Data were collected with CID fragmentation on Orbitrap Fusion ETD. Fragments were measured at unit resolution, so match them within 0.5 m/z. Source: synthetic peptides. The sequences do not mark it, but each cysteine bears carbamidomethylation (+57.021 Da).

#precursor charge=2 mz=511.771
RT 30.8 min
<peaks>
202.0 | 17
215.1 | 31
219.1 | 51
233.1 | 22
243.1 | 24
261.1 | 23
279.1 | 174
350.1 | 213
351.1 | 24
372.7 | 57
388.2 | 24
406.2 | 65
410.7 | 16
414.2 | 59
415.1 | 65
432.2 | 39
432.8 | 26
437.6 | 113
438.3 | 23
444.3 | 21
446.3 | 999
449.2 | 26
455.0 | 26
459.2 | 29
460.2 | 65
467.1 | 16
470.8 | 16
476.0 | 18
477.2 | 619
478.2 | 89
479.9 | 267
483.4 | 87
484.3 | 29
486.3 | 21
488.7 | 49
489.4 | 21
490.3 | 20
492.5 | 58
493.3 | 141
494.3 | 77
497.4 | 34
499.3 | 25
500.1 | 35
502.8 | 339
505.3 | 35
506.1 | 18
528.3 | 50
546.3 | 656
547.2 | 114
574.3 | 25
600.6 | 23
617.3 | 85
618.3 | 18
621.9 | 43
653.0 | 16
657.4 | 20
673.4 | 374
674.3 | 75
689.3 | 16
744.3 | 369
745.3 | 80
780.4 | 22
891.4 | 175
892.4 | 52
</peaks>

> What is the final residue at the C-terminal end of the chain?
That is leucine or isoleucine (L/I).

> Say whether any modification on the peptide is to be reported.
Yes: oxidation on M8.

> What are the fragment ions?
215.1 [a2], 243.1 [b2], 261.1 [y2-H2O], 279.1 [y2], 350.1 [y3], 351.1 [y3 isotope], 388.2 [b3-H2O], 406.2 [b3], 446.3 [b8++], 459.2 [b4-H2O], 460.2 [b4-NH3], 477.2 [b4], 478.2 [b4 isotope], 502.8 [precursor-H2O++], 546.3 [y5], 547.2 [y5 isotope], 574.3 [b5], 617.3 [y6], 618.3 [y6 isotope], 673.4 [b6], 674.3 [b6 isotope], 744.3 [b7], 745.3 [b7 isotope], 780.4 [y7], 891.4 [b8], 892.4 [b8 isotope]

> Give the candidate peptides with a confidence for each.
KNYAPVAM(ox)L (confidence 0.99)

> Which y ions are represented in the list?
y2, y3, y5, y6 and y7.

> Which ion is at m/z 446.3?
The ion b8++ gives the peak at m/z 446.3; it corresponds to the first 8 residues (KNYAPVAM), charge 2+.

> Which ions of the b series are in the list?
b2, b3, b4, b5, b6, b7 and b8.

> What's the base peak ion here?
m/z 446.3 is labelled b8++, which refers to the first 8 residues (KNYAPVAM), charge 2+.